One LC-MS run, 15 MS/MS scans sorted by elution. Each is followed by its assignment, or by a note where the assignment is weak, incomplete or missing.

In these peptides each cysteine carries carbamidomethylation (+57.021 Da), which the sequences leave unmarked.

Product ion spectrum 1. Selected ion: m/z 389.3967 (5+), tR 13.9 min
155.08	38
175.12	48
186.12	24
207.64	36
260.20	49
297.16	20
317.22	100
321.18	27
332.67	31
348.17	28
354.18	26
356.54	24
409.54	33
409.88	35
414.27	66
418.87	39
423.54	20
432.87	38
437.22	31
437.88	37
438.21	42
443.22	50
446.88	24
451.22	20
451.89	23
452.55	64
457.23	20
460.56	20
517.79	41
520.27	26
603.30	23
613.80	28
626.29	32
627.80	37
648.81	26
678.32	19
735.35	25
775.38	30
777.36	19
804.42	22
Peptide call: NVS(+79.97)ERKDHRPETPGIK [more likely than not] / NVSERKDHRPET(+79.97)PGIK [less likely]
Ions assigned (best match):
- 260.20: y2
- 317.22: y3
- 414.27: y4
- 207.64: y4++
- 517.79: y9++
- 186.12: a2
- 520.27: int(HRPE)

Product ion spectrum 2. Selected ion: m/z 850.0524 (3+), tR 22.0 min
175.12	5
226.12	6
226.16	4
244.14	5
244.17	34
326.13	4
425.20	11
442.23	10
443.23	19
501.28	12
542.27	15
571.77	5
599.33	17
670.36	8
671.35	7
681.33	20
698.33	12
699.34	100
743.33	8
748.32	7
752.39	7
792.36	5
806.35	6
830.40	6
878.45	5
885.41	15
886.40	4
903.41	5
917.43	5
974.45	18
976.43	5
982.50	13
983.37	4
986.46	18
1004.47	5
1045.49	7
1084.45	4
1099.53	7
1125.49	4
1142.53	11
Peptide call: RSTAGS(+79.97)PPAAAGSGTGPAGSCAPAAGAGR [more likely than not] / RST(+79.97)AGSPPAAAGSGTGPAGSCAPAAGAGR [less likely] / RS(+79.97)TAGSPPAAAGSGTGPAGSCAPAAGAGR [less likely]
Ions assigned (best match):
- 175.12: y1
- 599.33: y7
- 670.36: y8
- 830.40: y9
- 917.43: y10
- 974.45: y11
- 1045.49: y12
- 1142.53: y13
- 571.77: y13++
- 244.14: b2
- 976.43: b10
- 1125.49: y13-NH3
- 542.27: b6-H3PO4
- 878.45: b10-H3PO4
- 743.33: b17-H2O++
- 226.12: int(GPA)

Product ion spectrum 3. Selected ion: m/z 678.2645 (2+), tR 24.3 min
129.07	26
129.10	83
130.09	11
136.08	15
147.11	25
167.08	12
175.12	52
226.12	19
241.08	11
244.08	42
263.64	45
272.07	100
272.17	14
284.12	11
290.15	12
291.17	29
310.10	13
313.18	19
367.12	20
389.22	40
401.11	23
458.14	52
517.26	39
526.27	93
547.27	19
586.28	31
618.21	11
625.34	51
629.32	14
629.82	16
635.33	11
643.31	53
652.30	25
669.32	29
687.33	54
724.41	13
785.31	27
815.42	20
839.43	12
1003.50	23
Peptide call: (-17.03)-QCEGITS(+79.97)PEGSK [highly likely]
Ions assigned:
- 147.11: y1
- 291.17: y3
- 517.26: y5
- 785.31: y7
- 272.07: b2
- 401.11: b3
- 458.14: b4
- 129.10: y1-H2O
- 130.09: y1-NH3
- 586.28: y6-H3PO4
- 687.33: y7-H3PO4
- 244.08: a2
- 284.12: int(PEG)

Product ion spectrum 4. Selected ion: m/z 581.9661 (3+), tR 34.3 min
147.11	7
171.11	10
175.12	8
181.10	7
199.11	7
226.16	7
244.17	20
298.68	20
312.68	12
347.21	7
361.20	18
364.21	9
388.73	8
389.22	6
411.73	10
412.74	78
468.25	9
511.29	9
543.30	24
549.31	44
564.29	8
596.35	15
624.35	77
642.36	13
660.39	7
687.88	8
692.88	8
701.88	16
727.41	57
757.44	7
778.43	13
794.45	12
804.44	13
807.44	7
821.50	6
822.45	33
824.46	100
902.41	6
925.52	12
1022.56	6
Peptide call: S(+79.97)RTPSLPTPPTREPK [more likely than not] / SRTPS(+79.97)LPTPPTREPK [less likely] / SRT(+79.97)PSLPTPPTREPK [less likely]
Ions assigned (best match):
- 147.11: y1
- 244.17: y2
- 727.41: y6
- 364.21: y6++
- 824.46: y7
- 412.74: y7++
- 925.52: y8
- 1022.56: y9
- 226.16: y2-H2O
- 511.29: y4-H2O
- 807.44: y7-NH3
- 624.35: b6-H3PO4
- 312.68: b6-H3PO4++
- 361.20: b7-H3PO4++
- 822.45: b8-H3PO4
- 902.41: b8-H2O
- 411.73: b8-H3PO4++
- 701.88: b13-H3PO4++
- 549.31: p-H3PO4+++
- 171.11: int(TP-CO)
- 181.10: int(TP-H2O)
- 199.11: int(TP)

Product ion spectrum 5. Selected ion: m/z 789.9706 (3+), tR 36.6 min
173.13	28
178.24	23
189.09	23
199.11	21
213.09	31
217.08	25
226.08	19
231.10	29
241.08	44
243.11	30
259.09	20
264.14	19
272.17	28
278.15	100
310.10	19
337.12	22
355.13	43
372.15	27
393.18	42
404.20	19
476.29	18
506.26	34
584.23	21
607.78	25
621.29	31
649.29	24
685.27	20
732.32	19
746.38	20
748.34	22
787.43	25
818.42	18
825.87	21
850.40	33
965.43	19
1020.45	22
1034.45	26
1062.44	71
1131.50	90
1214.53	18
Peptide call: EENQTGPTTT(+79.97)PS(+79.97)DTQDLDMK [about even] / EENQTGPT(+79.97)TTPS(+79.97)DTQDLDMK [less likely] / EENQTGPTT(+79.97)TPS(+79.97)DTQDLDMK [less likely] / EENQT(+79.97)GPTTTPS(+79.97)DTQDLDMK [less likely]
Ions assigned (best match):
- 278.15: y2
- 393.18: y3
- 506.26: y4
- 621.29: y5
- 850.40: y7
- 965.43: y8
- 259.09: b2
- 732.32: y6-NH3
- 1034.45: y9-H3PO4
- 1131.50: y10-H3PO4
- 241.08: b2-H2O
- 355.13: b3-H2O
- 584.23: b5-H2O
- 231.10: a2
- 189.09: int(DT-CO)
- 199.11: int(PT)
- 217.08: int(DT)
- 243.11: int(NQ)
- 372.15: int(ENQ)

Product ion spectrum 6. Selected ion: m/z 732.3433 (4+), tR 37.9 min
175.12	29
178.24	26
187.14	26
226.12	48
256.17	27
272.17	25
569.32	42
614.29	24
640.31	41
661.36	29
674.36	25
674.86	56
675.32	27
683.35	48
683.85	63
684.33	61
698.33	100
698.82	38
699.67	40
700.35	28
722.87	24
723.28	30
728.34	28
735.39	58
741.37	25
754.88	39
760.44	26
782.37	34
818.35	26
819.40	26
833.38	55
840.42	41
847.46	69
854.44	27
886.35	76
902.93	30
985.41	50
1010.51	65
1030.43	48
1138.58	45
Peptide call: ANKTS(+79.97)PTSGEGTRPGGIIHVYGDDSSDK [less likely] / ANKTSPTS(+79.97)GEGTRPGGIIHVYGDDSSDK [less likely] / ANKT(+79.97)SPTSGEGTRPGGIIHVYGDDSSDK [less likely] / ANKTSPTSGEGT(+79.97)RPGGIIHVYGDDSSDK [less likely]
Ions assigned (best match):
- 723.28: y7
- 886.35: y8
- 985.41: y9
- 782.37: y23+++
- 902.93: b18++

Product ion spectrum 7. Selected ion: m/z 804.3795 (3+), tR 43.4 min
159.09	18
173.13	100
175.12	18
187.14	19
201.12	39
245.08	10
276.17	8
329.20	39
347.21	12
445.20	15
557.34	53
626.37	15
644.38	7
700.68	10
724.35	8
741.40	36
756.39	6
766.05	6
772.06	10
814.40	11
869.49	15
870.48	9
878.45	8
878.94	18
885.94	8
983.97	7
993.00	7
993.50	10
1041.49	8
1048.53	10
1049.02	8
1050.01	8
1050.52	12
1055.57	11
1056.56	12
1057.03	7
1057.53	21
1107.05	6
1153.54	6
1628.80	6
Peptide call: TVEDLKNNESQWKDS(+79.97)PLATR [almost certain]
Ions assigned:
- 175.12: y1
- 276.17: y2
- 347.21: y3
- 557.34: y5
- 1153.54: y9
- 983.97: y16++
- 1041.49: y17++
- 201.12: b2
- 445.20: b4
- 329.20: y3-H2O
- 626.37: y6-H3PO4
- 741.40: y7-H3PO4
- 869.49: y8-H3PO4
- 1055.57: y9-H3PO4
- 814.40: y14-H3PO4++
- 878.45: y15-H3PO4++
- 1057.03: y18-H3PO4++
- 173.13: a2
- 245.08: int(ED)
- 159.09: W immonium

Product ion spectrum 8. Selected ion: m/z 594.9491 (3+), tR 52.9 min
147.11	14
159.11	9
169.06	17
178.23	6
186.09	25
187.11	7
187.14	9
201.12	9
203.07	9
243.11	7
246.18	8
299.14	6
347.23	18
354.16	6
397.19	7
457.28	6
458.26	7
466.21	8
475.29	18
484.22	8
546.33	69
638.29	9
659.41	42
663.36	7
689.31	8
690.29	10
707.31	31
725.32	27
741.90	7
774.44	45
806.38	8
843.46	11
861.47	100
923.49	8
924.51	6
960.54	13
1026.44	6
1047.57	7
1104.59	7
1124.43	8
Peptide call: GQGTAS(+79.97)PGSVSDLAQTVK [highly likely] / GQGT(+79.97)ASPGSVSDLAQTVK [less likely]
Ions assigned (best match):
- 147.11: y1
- 246.18: y2
- 347.23: y3
- 475.29: y4
- 546.33: y5
- 659.41: y6
- 774.44: y7
- 861.47: y8
- 960.54: y9
- 1047.57: y10
- 1104.59: y11
- 186.09: b2
- 243.11: b3
- 1124.43: b12
- 457.28: y4-H2O
- 458.26: y4-NH3
- 843.46: y8-H2O
- 169.06: b2-NH3
- 397.19: b5-H2O
- 484.22: b6-H3PO4
- 638.29: b8-H3PO4
- 725.32: b9-H3PO4
- 1026.44: b12-H3PO4
- 159.11: int(SV-CO)
- 187.11: int(SV)
- 201.12: int(TV)
- 203.07: int(SD)

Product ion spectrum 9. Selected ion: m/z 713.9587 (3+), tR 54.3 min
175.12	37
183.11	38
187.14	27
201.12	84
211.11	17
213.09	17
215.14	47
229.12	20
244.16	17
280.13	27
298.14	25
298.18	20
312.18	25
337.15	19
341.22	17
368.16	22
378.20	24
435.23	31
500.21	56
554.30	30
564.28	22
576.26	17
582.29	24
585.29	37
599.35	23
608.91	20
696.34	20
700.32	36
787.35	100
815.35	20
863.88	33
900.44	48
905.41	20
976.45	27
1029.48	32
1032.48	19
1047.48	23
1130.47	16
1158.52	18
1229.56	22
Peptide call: EVSPDS(+79.97)SEAEELSDCLHR [about even] / EVSPDSS(+79.97)EAEELSDCLHR [less likely] / EVS(+79.97)PDSSEAEELSDCLHR [less likely]
Ions assigned (best match):
- 175.12: y1
- 312.18: y2
- 585.29: y4
- 700.32: y5
- 787.35: y6
- 900.44: y7
- 1029.48: y8
- 1158.52: y9
- 1229.56: y10
- 608.91: y15+++
- 229.12: b2
- 815.35: y14-H3PO4++
- 211.11: b2-H2O
- 298.14: b3-H2O
- 201.12: a2
- 213.09: int(PD)

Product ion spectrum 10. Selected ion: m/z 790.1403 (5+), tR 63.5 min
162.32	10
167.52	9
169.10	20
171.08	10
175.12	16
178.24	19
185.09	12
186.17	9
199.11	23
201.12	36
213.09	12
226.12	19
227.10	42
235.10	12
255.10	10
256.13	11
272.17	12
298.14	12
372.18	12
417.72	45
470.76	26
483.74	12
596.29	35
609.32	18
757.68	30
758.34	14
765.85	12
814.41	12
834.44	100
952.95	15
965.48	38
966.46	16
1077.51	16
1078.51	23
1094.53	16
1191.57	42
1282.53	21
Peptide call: DLKGPSSQEDESGGLEDS(+79.97)PDRGACSTPEMPQFESVK [less likely] / DLKGPS(+79.97)SQEDESGGLEDSPDRGACSTPEMPQFESVK [less likely] / DLKGPSS(+79.97)QEDESGGLEDSPDRGACSTPEMPQFESVK [less likely] / DLKGPSSQEDESGGLEDSPDRGACST(+79.97)PEMPQFESVK [less likely]
Ions assigned (best match):
- 609.32: y5
- 834.44: y7
- 417.72: y7++
- 965.48: y8
- 1094.53: y9
- 1191.57: y10
- 596.29: y10++
- 199.11: b4-NH3++
- 201.12: a2
- 185.09: int(PS)
- 213.09: int(PD)
- 226.12: int(PQ)
- 227.10: int(PE)

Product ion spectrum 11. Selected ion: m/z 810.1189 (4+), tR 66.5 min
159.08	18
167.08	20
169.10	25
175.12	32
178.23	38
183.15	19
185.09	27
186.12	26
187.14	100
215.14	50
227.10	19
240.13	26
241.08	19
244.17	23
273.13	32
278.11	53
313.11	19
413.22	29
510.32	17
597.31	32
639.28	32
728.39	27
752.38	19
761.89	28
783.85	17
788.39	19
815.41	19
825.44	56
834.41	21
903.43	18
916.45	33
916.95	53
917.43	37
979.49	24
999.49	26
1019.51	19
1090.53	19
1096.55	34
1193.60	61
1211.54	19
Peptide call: TLYNVEEEDNTPSTHFS(+79.97)PPSSPSMVVHR [about even] / TLYNVEEEDNTPS(+79.97)THFSPPSSPSMVVHR [less likely] / TLYNVEEEDNTPST(+79.97)HFSPPSSPSMVVHR [less likely] / TLYNVEEEDNT(+79.97)PSTHFSPPSSPSMVVHR [less likely]
Ions assigned (best match):
- 175.12: y1
- 510.32: y4
- 728.39: y6
- 825.44: y7
- 413.22: y7++
- 999.49: y9
- 1096.55: y10
- 1193.60: y11
- 597.31: y11++
- 215.14: b2
- 916.45: y17-H3PO4++
- 187.14: a2
- 167.08: int(PS-H2O)
- 185.09: int(PS)
- 278.11: int(YN)
- 916.95: y17-H3PO4++ isotope

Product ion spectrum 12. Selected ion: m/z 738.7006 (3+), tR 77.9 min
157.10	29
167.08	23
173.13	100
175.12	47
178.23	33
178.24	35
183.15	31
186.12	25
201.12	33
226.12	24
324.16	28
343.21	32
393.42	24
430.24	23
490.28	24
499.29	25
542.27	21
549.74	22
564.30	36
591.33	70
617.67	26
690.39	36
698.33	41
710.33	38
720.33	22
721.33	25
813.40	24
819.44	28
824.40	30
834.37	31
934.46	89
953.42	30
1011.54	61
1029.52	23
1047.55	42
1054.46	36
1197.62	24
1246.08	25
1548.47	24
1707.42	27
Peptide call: KKGSIS(+79.97)DGSNILDEVTFPAR [less likely] / KKGS(+79.97)ISDGSNILDEVTFPAR [less likely] / KKGSISDGS(+79.97)NILDEVTFPAR [less likely]
Ions assigned (best match):
- 175.12: y1
- 343.21: y3
- 490.28: y4
- 591.33: y5
- 690.39: y6
- 819.44: y7
- 934.46: y8
- 1047.55: y9
- 1054.46: b10
- 698.33: b13++

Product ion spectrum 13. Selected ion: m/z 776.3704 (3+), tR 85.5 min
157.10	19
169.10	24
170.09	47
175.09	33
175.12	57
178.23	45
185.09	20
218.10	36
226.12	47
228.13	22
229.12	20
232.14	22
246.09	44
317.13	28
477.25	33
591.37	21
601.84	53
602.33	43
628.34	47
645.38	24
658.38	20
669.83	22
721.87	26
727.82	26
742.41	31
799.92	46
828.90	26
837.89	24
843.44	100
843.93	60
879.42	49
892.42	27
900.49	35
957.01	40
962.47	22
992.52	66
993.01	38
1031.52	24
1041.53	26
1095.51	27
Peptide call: NMANLSGVNGS(+79.97)PQSALDFIRR [highly likely]
Ions assigned:
- 175.12: y1
- 591.37: y4
- 601.84: y10++
- 892.42: y16++
- 1041.53: y19++
- 246.09: b2
- 317.13: b3
- 721.87: y13-H3PO4++
- 799.92: y15-H3PO4++
- 843.44: y16-H3PO4++
- 957.01: y18-H3PO4++
- 992.52: y19-H3PO4++
- 218.10: a2
- 157.10: int(GV)
- 226.12: int(PQ)
- 228.13: int(NL)
- 229.12: int(LD)

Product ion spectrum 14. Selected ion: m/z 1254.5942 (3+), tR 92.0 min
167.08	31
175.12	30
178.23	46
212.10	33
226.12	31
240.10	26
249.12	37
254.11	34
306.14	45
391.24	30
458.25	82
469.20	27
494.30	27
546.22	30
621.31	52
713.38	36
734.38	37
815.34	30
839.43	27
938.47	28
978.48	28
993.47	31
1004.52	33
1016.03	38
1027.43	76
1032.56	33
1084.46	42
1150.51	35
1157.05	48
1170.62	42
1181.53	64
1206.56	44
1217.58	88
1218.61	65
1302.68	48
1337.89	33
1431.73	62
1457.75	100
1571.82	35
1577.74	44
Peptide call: SAFTPATATGSS(+79.97)PS(+79.97)PVLGQGEKVEGLQAQALYPWR [less likely] / SAFT(+79.97)PATATGSSPS(+79.97)PVLGQGEKVEGLQAQALYPWR [less likely] / SAFTPATATGS(+79.97)SPS(+79.97)PVLGQGEKVEGLQAQALYPWR [less likely] / SAFTPAT(+79.97)ATGSSPS(+79.97)PVLGQGEKVEGLQAQALYPWR [less likely]
Ions assigned (best match):
- 175.12: y1
- 458.25: y3
- 621.31: y4
- 1004.52: y8
- 1302.68: y11
- 1431.73: y12
- 306.14: b3
- 978.48: y17-NH3++
- 1181.53: b24-H3PO4++

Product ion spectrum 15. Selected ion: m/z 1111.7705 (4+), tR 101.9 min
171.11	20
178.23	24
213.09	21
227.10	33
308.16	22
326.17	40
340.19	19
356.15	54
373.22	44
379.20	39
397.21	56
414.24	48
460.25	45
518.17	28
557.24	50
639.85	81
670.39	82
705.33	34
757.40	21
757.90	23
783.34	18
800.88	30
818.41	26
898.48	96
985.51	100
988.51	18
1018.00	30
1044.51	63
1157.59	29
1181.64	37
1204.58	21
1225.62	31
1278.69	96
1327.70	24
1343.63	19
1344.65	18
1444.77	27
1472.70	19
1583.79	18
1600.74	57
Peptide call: (-17.03)-QLTACPELPHNVQEILGLAQPEEPSS(+79.97)PS(+79.97)PPVSPMPLSPTR [more likely than not] / (-17.03)-QLTACPELPHNVQEILGLAQPEEPS(+79.97)SPS(+79.97)PPVSPMPLSPTR [less likely]
Ions assigned (best match):
- 373.22: y3
- 460.25: y4
- 670.39: y6
- 898.48: y8
- 985.51: y9
- 1181.64: y11
- 1278.69: y12
- 639.85: y12++
- 326.17: b3
- 397.21: b4
- 557.24: b5
- 783.34: b7
- 1343.63: b12
- 1600.74: b14
- 800.88: b14++
- 1444.77: y14-H3PO4
- 308.16: b3-H2O
- 379.20: b4-H2O
- 171.11: int(LG)
- 227.10: int(PE)
- 340.19: int(PEL)
- 356.15: int(PEE)
- 705.33: int(PHNVQE)

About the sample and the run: The origin of the sample is Mus musculus. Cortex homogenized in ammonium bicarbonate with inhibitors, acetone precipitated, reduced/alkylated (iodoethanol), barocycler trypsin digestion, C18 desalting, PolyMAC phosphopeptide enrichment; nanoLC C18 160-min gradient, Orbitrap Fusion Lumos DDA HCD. Sample details: strain: C57; material: sensorimotor cortex homogenate; treatment: monomeric alpha-synuclein (control); time: 3 months post-injection; extract: phosphopeptide enrichment (PolyMAC). The digesting enzyme was trypsin. Spectra were recorded on Orbitrap Fusion Lumos using HCD fragmentation.